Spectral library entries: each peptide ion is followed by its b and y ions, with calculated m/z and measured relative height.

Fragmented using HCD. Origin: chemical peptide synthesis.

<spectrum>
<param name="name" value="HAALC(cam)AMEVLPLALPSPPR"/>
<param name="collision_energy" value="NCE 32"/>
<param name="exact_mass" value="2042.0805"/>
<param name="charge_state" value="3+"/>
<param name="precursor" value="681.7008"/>
<msms>
<Peak mz="175.1190" intensity="5.9" ion="y1"/>
<Peak mz="209.1033" intensity="1.8" ion="b2"/>
<Peak mz="277.1583" intensity="8.1" ion="y5++"/>
<Peak mz="312.6497" intensity="7.9" ion="b6++"/>
<Peak mz="333.7003" intensity="2.7" ion="y6++"/>
<Peak mz="369.2189" intensity="7.2" ion="y7++"/>
<Peak mz="369.2245" intensity="7.2" ion="y3"/>
<Peak mz="378.1700" intensity="5.4" ion="b7++"/>
<Peak mz="393.2245" intensity="3.8" ion="b4"/>
<Peak mz="442.6913" intensity="15.5" ion="b8++"/>
<Peak mz="456.2565" intensity="2.9" ion="y4"/>
<Peak mz="474.2873" intensity="12.3" ion="y9++"/>
<Peak mz="492.2255" intensity="9.8" ion="b9++"/>
<Peak mz="548.7675" intensity="7.2" ion="b10++"/>
<Peak mz="553.3093" intensity="74.0" ion="y5"/>
<Peak mz="597.2939" intensity="5.6" ion="b11++"/>
<Peak mz="624.2922" intensity="25.1" ion="b6"/>
<Peak mz="666.3933" intensity="18.2" ion="y6"/>
<Peak mz="737.4304" intensity="24.8" ion="y7"/>
<Peak mz="755.3327" intensity="14.8" ion="b7"/>
<Peak mz="850.5145" intensity="6.8" ion="y8"/>
<Peak mz="884.3753" intensity="53.5" ion="b8"/>
<Peak mz="947.5673" intensity="100.0" ion="y9"/>
<Peak mz="983.4437" intensity="40.7" ion="b9"/>
<Peak mz="1060.6514" intensity="5.2" ion="y10"/>
<Peak mz="1096.5278" intensity="25.7" ion="b10"/>
<Peak mz="1159.7197" intensity="1.7" ion="y11"/>
</msms>
</spectrum>

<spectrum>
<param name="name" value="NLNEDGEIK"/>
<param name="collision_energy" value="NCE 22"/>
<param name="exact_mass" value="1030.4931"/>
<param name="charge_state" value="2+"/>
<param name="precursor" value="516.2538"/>
<msms>
<Peak mz="147.1128" intensity="6.5" ion="y1"/>
<Peak mz="228.1343" intensity="62.6" ion="b2"/>
<Peak mz="260.1969" intensity="7.6" ion="y2"/>
<Peak mz="342.1772" intensity="4.0" ion="b3"/>
<Peak mz="389.2395" intensity="0.6" ion="y3"/>
<Peak mz="402.6903" intensity="2.9" ion="y7++"/>
<Peak mz="446.2609" intensity="5.0" ion="y4"/>
<Peak mz="459.2324" intensity="16.6" ion="y8++"/>
<Peak mz="471.2198" intensity="3.4" ion="b4"/>
<Peak mz="561.2878" intensity="8.6" ion="y5"/>
<Peak mz="586.2467" intensity="0.9" ion="b5"/>
<Peak mz="643.2682" intensity="0.2" ion="b6"/>
<Peak mz="690.3304" intensity="16.6" ion="y6"/>
<Peak mz="772.3108" intensity="1.8" ion="b7"/>
<Peak mz="804.3734" intensity="100.0" ion="y7"/>
<Peak mz="885.3948" intensity="1.2" ion="b8"/>
<Peak mz="917.4575" intensity="2.2" ion="y8"/>
</msms>
</spectrum>

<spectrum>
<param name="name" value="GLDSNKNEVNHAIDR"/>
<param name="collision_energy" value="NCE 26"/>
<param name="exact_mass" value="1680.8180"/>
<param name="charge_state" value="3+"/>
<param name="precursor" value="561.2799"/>
<msms>
<Peak mz="171.1128" intensity="32.1" ion="b2"/>
<Peak mz="175.1190" intensity="56.4" ion="y1"/>
<Peak mz="286.1397" intensity="7.9" ion="b3"/>
<Peak mz="290.1459" intensity="4.7" ion="y2"/>
<Peak mz="306.1666" intensity="19.6" ion="y5++"/>
<Peak mz="363.1881" intensity="21.5" ion="y6++"/>
<Peak mz="403.2299" intensity="22.0" ion="y3"/>
<Peak mz="412.7223" intensity="15.2" ion="y7++"/>
<Peak mz="429.7012" intensity="8.6" ion="b8++"/>
<Peak mz="474.2671" intensity="53.1" ion="y4"/>
<Peak mz="598.3126" intensity="8.0" ion="y10++"/>
<Peak mz="604.7864" intensity="26.3" ion="b11++"/>
<Peak mz="611.3260" intensity="24.9" ion="y5"/>
<Peak mz="640.3049" intensity="19.1" ion="b12++"/>
<Peak mz="655.3340" intensity="7.3" ion="y11++"/>
<Peak mz="698.8500" intensity="44.3" ion="y12++"/>
<Peak mz="725.3689" intensity="33.9" ion="y6"/>
<Peak mz="754.3604" intensity="54.3" ion="b14++"/>
<Peak mz="756.3635" intensity="100.0" ion="y13++"/>
<Peak mz="858.3952" intensity="21.9" ion="b8"/>
<Peak mz="957.4636" intensity="7.3" ion="b9"/>
<Peak mz="1071.5065" intensity="15.8" ion="b10"/>
</msms>
</spectrum>

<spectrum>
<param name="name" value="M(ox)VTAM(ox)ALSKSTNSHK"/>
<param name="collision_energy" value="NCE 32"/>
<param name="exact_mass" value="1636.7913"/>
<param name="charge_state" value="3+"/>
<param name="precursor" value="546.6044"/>
<msms>
<Peak mz="147.1128" intensity="26.4" ion="y1"/>
<Peak mz="247.1111" intensity="20.4" ion="b2"/>
<Peak mz="284.1717" intensity="4.9" ion="y2"/>
<Peak mz="337.1668" intensity="2.7" ion="y6++"/>
<Peak mz="348.1588" intensity="5.5" ion="b3"/>
<Peak mz="419.1959" intensity="3.4" ion="b4"/>
<Peak mz="444.7303" intensity="9.3" ion="y8++"/>
<Peak mz="483.2434" intensity="3.7" ion="b9++"/>
<Peak mz="501.2724" intensity="7.6" ion="y9++"/>
<Peak mz="526.7594" intensity="2.8" ion="b10++"/>
<Peak mz="536.7909" intensity="13.3" ion="y10++"/>
<Peak mz="586.2944" intensity="5.3" ion="y5"/>
<Peak mz="610.3086" intensity="24.5" ion="y11++"/>
<Peak mz="645.8271" intensity="26.2" ion="y12++"/>
<Peak mz="673.3264" intensity="24.8" ion="y6"/>
<Peak mz="696.3510" intensity="100.0" ion="y13++"/>
<Peak mz="745.8852" intensity="16.2" ion="y14++"/>
<Peak mz="801.4213" intensity="8.9" ion="y7"/>
<Peak mz="888.4534" intensity="19.5" ion="y8"/>
<Peak mz="1001.5374" intensity="5.6" ion="y9"/>
<Peak mz="1072.5746" intensity="5.3" ion="y10"/>
</msms>
</spectrum>

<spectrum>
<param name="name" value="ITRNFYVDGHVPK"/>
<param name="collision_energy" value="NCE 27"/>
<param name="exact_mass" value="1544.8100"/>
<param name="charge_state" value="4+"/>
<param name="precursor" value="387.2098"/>
<msms>
<Peak mz="147.1128" intensity="15.2" ion="y1"/>
<Peak mz="215.1390" intensity="4.9" ion="b2"/>
<Peak mz="240.6501" intensity="8.3" ion="y4++"/>
<Peak mz="244.1656" intensity="51.7" ion="y2"/>
<Peak mz="269.1608" intensity="33.4" ion="y5++"/>
<Peak mz="326.6743" intensity="19.0" ion="y6++"/>
<Peak mz="343.2340" intensity="19.5" ion="y3"/>
<Peak mz="371.2401" intensity="2.0" ion="b3"/>
<Peak mz="376.2085" intensity="40.0" ion="y7++"/>
<Peak mz="444.5667" intensity="9.1" ion="y11+++"/>
<Peak mz="457.7402" intensity="7.9" ion="y8++"/>
<Peak mz="478.2492" intensity="67.4" ion="y12+++"/>
<Peak mz="485.2831" intensity="16.2" ion="b4"/>
<Peak mz="537.3143" intensity="32.6" ion="y5"/>
<Peak mz="588.2958" intensity="5.3" ion="y10++"/>
<Peak mz="632.3515" intensity="19.7" ion="b5"/>
<Peak mz="652.3413" intensity="100.0" ion="y6"/>
<Peak mz="751.4097" intensity="39.8" ion="y7"/>
<Peak mz="795.4148" intensity="6.8" ion="b6"/>
<Peak mz="914.4730" intensity="2.1" ion="y8"/>
</msms>
</spectrum>

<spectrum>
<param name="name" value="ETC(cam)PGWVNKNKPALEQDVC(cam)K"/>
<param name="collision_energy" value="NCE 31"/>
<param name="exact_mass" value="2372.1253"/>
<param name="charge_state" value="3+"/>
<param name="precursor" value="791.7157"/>
<msms>
<Peak mz="147.1128" intensity="9.4" ion="y1"/>
<Peak mz="231.0975" intensity="8.7" ion="b2"/>
<Peak mz="307.1435" intensity="35.6" ion="y2"/>
<Peak mz="391.1282" intensity="10.2" ion="b3"/>
<Peak mz="406.2119" intensity="14.4" ion="y3"/>
<Peak mz="521.2388" intensity="10.0" ion="y4"/>
<Peak mz="530.2606" intensity="25.1" ion="y9++"/>
<Peak mz="545.2025" intensity="1.9" ion="b5"/>
<Peak mz="594.3081" intensity="5.1" ion="y10++"/>
<Peak mz="649.2974" intensity="12.2" ion="y5"/>
<Peak mz="731.2817" intensity="4.4" ion="b6"/>
<Peak mz="772.3985" intensity="16.5" ion="y13++"/>
<Peak mz="778.3400" intensity="14.1" ion="y6"/>
<Peak mz="821.9327" intensity="16.5" ion="y14++"/>
<Peak mz="891.4241" intensity="16.1" ion="y7"/>
<Peak mz="914.9724" intensity="7.8" ion="y15++"/>
<Peak mz="943.4831" intensity="12.0" ion="y16++"/>
<Peak mz="962.4612" intensity="12.3" ion="y8"/>
<Peak mz="992.0095" intensity="100.0" ion="y17++"/>
<Peak mz="1059.5139" intensity="88.8" ion="y9"/>
<Peak mz="1072.0248" intensity="12.4" ion="y18++"/>
<Peak mz="1186.5310" intensity="3.0" ion="b10"/>
<Peak mz="1187.6089" intensity="8.7" ion="y10"/>
<Peak mz="1314.6260" intensity="4.8" ion="b11"/>
<Peak mz="1429.7468" intensity="2.4" ion="y12"/>
</msms>
</spectrum>

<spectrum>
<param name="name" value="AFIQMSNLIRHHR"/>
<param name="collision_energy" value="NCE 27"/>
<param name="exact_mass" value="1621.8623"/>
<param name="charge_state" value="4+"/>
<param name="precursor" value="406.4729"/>
<msms>
<Peak mz="175.1190" intensity="55.8" ion="y1"/>
<Peak mz="219.1128" intensity="41.2" ion="b2"/>
<Peak mz="225.1220" intensity="12.0" ion="y3++"/>
<Peak mz="303.1726" intensity="8.9" ion="y4++"/>
<Peak mz="312.1779" intensity="7.1" ion="y2"/>
<Peak mz="332.1969" intensity="13.3" ion="b3"/>
<Peak mz="359.7146" intensity="21.5" ion="y5++"/>
<Peak mz="416.2567" intensity="19.9" ion="y6++"/>
<Peak mz="431.2315" intensity="9.4" ion="y10+++"/>
<Peak mz="449.2368" intensity="8.5" ion="y3"/>
<Peak mz="460.2554" intensity="7.5" ion="b4"/>
<Peak mz="473.2781" intensity="41.4" ion="y7++"/>
<Peak mz="516.7941" intensity="81.5" ion="y8++"/>
<Peak mz="582.3144" intensity="100.0" ion="y9++"/>
<Peak mz="646.3436" intensity="94.3" ion="y10++"/>
</msms>
</spectrum>

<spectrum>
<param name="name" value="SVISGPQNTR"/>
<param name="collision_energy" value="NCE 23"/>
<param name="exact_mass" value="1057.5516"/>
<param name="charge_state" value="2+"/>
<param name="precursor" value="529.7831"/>
<msms>
<Peak mz="175.1190" intensity="1.6" ion="y1"/>
<Peak mz="187.1077" intensity="41.7" ion="b2"/>
<Peak mz="276.1666" intensity="1.9" ion="y2"/>
<Peak mz="300.1918" intensity="25.3" ion="b3"/>
<Peak mz="308.1641" intensity="2.3" ion="y5++"/>
<Peak mz="336.6748" intensity="6.9" ion="y6++"/>
<Peak mz="380.1908" intensity="10.4" ion="y7++"/>
<Peak mz="387.2238" intensity="12.5" ion="b4"/>
<Peak mz="390.2096" intensity="2.8" ion="y3"/>
<Peak mz="436.7329" intensity="84.0" ion="y8++"/>
<Peak mz="444.2453" intensity="3.5" ion="b5"/>
<Peak mz="486.2671" intensity="1.9" ion="y9++"/>
<Peak mz="518.2681" intensity="0.6" ion="y4"/>
<Peak mz="615.3209" intensity="28.3" ion="y5"/>
<Peak mz="672.3423" intensity="48.3" ion="y6"/>
<Peak mz="759.3744" intensity="100.0" ion="y7"/>
<Peak mz="783.3995" intensity="0.7" ion="b8"/>
<Peak mz="872.4584" intensity="46.3" ion="y8"/>
</msms>
</spectrum>

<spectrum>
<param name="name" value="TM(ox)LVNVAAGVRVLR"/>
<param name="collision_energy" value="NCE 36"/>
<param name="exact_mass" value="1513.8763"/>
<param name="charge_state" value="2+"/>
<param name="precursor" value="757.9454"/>
<msms>
<Peak mz="175.1190" intensity="100.0" ion="y1"/>
<Peak mz="249.0903" intensity="38.5" ion="b2"/>
<Peak mz="288.2030" intensity="5.5" ion="y2"/>
<Peak mz="362.1744" intensity="38.0" ion="b3"/>
<Peak mz="387.2714" intensity="6.9" ion="y3"/>
<Peak mz="577.3618" intensity="5.5" ion="y11++"/>
<Peak mz="633.9039" intensity="26.4" ion="y12++"/>
<Peak mz="770.4995" intensity="6.6" ion="y7"/>
<Peak mz="841.5366" intensity="23.4" ion="y8"/>
<Peak mz="940.6050" intensity="6.8" ion="y9"/>
<Peak mz="1153.7164" intensity="6.1" ion="y11"/>
</msms>
</spectrum>

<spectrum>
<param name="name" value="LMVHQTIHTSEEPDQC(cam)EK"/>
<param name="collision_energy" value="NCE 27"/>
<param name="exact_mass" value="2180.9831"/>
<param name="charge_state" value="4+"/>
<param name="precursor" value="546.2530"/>
<msms>
<Peak mz="147.1128" intensity="7.8" ion="y1"/>
<Peak mz="245.1318" intensity="10.3" ion="b2"/>
<Peak mz="276.1554" intensity="3.3" ion="y2"/>
<Peak mz="282.6259" intensity="3.8" ion="y4++"/>
<Peak mz="388.6658" intensity="100.0" ion="y6++"/>
<Peak mz="426.5484" intensity="6.1" ion="b11+++"/>
<Peak mz="436.1860" intensity="19.7" ion="y3"/>
<Peak mz="469.5626" intensity="5.5" ion="b12+++"/>
<Peak mz="480.7578" intensity="5.0" ion="b8++"/>
<Peak mz="481.2592" intensity="7.8" ion="b4"/>
<Peak mz="531.2817" intensity="9.7" ion="b9++"/>
<Peak mz="564.2446" intensity="27.0" ion="y4"/>
<Peak mz="574.7977" intensity="6.0" ion="b10++"/>
<Peak mz="609.3177" intensity="3.1" ion="b5"/>
<Peak mz="639.3190" intensity="56.8" ion="b11++"/>
<Peak mz="646.6268" intensity="7.7" ion="y16+++"/>
<Peak mz="679.2715" intensity="26.6" ion="y5"/>
<Peak mz="680.2777" intensity="8.8" ion="y11++"/>
<Peak mz="703.8403" intensity="90.5" ion="b12++"/>
<Peak mz="710.3654" intensity="2.6" ion="b6"/>
<Peak mz="776.3243" intensity="32.1" ion="y6"/>
<Peak mz="809.8801" intensity="5.6" ion="b14++"/>
<Peak mz="823.4495" intensity="2.9" ion="b7"/>
<Peak mz="960.5084" intensity="3.1" ion="b8"/>
</msms>
</spectrum>

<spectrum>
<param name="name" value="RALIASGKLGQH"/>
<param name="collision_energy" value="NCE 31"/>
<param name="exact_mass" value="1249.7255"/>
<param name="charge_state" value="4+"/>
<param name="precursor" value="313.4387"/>
<msms>
<Peak mz="156.0768" intensity="80.4" ion="y1"/>
<Peak mz="228.1455" intensity="85.8" ion="b2"/>
<Peak mz="284.1353" intensity="2.3" ion="y2"/>
<Peak mz="291.6715" intensity="5.2" ion="y5++"/>
<Peak mz="320.1823" intensity="8.1" ion="y6++"/>
<Peak mz="341.1568" intensity="20.4" ion="y3"/>
<Peak mz="341.2296" intensity="100.0" ion="b3"/>
<Peak mz="363.6983" intensity="22.6" ion="y7++"/>
<Peak mz="399.2169" intensity="9.1" ion="y8++"/>
<Peak mz="454.2408" intensity="24.6" ion="y4"/>
<Peak mz="454.3136" intensity="17.6" ion="b4"/>
<Peak mz="525.3508" intensity="1.1" ion="b5"/>
<Peak mz="582.3358" intensity="3.7" ion="y5"/>
<Peak mz="639.3573" intensity="8.4" ion="y6"/>
<Peak mz="726.3893" intensity="4.0" ion="y7"/>
</msms>
</spectrum>

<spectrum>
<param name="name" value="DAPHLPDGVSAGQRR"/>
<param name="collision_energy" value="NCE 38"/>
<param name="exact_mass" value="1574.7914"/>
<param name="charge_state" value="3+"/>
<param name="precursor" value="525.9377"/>
<msms>
<Peak mz="175.1190" intensity="8.7" ion="y1"/>
<Peak mz="187.0713" intensity="2.5" ion="b2"/>
<Peak mz="258.6537" intensity="0.4" ion="y4++"/>
<Peak mz="284.1241" intensity="1.8" ion="b3"/>
<Peak mz="294.1722" intensity="0.8" ion="y5++"/>
<Peak mz="331.2201" intensity="0.2" ion="y2"/>
<Peak mz="337.6883" intensity="2.2" ion="y6++"/>
<Peak mz="387.2225" intensity="0.7" ion="y7++"/>
<Peak mz="415.7332" intensity="60.9" ion="y8++"/>
<Peak mz="421.1830" intensity="10.4" ion="b4"/>
<Peak mz="473.2467" intensity="4.7" ion="y9++"/>
<Peak mz="516.3001" intensity="1.3" ion="y4"/>
<Peak mz="521.7731" intensity="100.0" ion="y10++"/>
<Peak mz="534.2671" intensity="2.8" ion="b5"/>
<Peak mz="578.3151" intensity="50.6" ion="y11++"/>
<Peak mz="587.3372" intensity="1.0" ion="y5"/>
<Peak mz="631.3198" intensity="0.2" ion="b6"/>
<Peak mz="646.8445" intensity="14.3" ion="y12++"/>
<Peak mz="674.3693" intensity="4.4" ion="y6"/>
<Peak mz="695.3709" intensity="5.5" ion="y13++"/>
<Peak mz="803.3682" intensity="1.1" ion="b8"/>
<Peak mz="830.4591" intensity="3.5" ion="y8"/>
<Peak mz="945.4861" intensity="0.7" ion="y9"/>
<Peak mz="1042.5388" intensity="2.7" ion="y10"/>
</msms>
</spectrum>

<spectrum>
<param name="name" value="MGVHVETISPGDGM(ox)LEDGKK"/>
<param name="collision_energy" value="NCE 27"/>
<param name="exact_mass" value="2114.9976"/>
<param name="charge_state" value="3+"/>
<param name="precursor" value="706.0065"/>
<msms>
<Peak mz="147.1128" intensity="7.7" ion="y1"/>
<Peak mz="189.0692" intensity="2.6" ion="b2"/>
<Peak mz="275.2078" intensity="1.2" ion="y2"/>
<Peak mz="332.2292" intensity="9.1" ion="y3"/>
<Peak mz="377.6812" intensity="3.1" ion="b7++"/>
<Peak mz="418.7128" intensity="1.5" ion="y7++"/>
<Peak mz="425.1966" intensity="6.9" ion="b4"/>
<Peak mz="434.2233" intensity="2.0" ion="b8++"/>
<Peak mz="447.2235" intensity="7.5" ion="y8++"/>
<Peak mz="477.7393" intensity="9.4" ion="b9++"/>
<Peak mz="504.7370" intensity="4.8" ion="y9++"/>
<Peak mz="524.2650" intensity="10.1" ion="b5"/>
<Peak mz="526.2657" intensity="4.3" ion="b10++"/>
<Peak mz="533.2477" intensity="1.4" ion="y10++"/>
<Peak mz="576.2988" intensity="6.2" ion="y5"/>
<Peak mz="581.7740" intensity="100.0" ion="y11++"/>
<Peak mz="612.2899" intensity="1.6" ion="b12++"/>
<Peak mz="625.2901" intensity="33.0" ion="y12++"/>
<Peak mz="640.8006" intensity="2.8" ion="b13++"/>
<Peak mz="653.3076" intensity="8.7" ion="b6"/>
<Peak mz="681.8321" intensity="1.6" ion="y13++"/>
<Peak mz="689.3828" intensity="7.9" ion="y6"/>
<Peak mz="714.3183" intensity="2.5" ion="b14++"/>
<Peak mz="732.3560" intensity="2.1" ion="y14++"/>
<Peak mz="754.3552" intensity="17.1" ion="b7"/>
<Peak mz="796.8773" intensity="8.5" ion="y15++"/>
<Peak mz="835.3817" intensity="1.6" ion="b16++"/>
<Peak mz="836.4182" intensity="2.8" ion="y7"/>
<Peak mz="846.4114" intensity="9.0" ion="y16++"/>
<Peak mz="867.4393" intensity="22.3" ion="b8"/>
<Peak mz="893.4397" intensity="11.8" ion="y8"/>
<Peak mz="914.9409" intensity="4.2" ion="y17++"/>
<Peak mz="954.4713" intensity="44.2" ion="b9"/>
<Peak mz="992.9858" intensity="2.2" ion="y19++"/>
<Peak mz="1008.4666" intensity="6.0" ion="y9"/>
<Peak mz="1065.4882" intensity="11.4" ion="y10"/>
<Peak mz="1108.5455" intensity="1.8" ion="b11"/>
<Peak mz="1162.5409" intensity="24.4" ion="y11"/>
<Peak mz="1223.5725" intensity="2.5" ion="b12"/>
<Peak mz="1249.5729" intensity="5.3" ion="y12"/>
</msms>
</spectrum>

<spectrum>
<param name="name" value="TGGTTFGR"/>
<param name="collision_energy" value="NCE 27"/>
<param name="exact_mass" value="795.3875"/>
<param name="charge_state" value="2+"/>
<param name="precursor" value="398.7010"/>
<msms>
<Peak mz="159.0764" intensity="69.0" ion="b2"/>
<Peak mz="175.1190" intensity="6.3" ion="y1"/>
<Peak mz="216.0979" intensity="21.2" ion="b3"/>
<Peak mz="232.1404" intensity="11.6" ion="y2"/>
<Peak mz="240.6319" intensity="4.1" ion="y4++"/>
<Peak mz="291.1557" intensity="2.3" ion="y5++"/>
<Peak mz="317.1456" intensity="5.4" ion="b4"/>
<Peak mz="379.2088" intensity="34.1" ion="y3"/>
<Peak mz="480.2565" intensity="55.9" ion="y4"/>
<Peak mz="581.3042" intensity="32.6" ion="y5"/>
<Peak mz="638.3256" intensity="100.0" ion="y6"/>
<Peak mz="695.3471" intensity="94.5" ion="y7"/>
</msms>
</spectrum>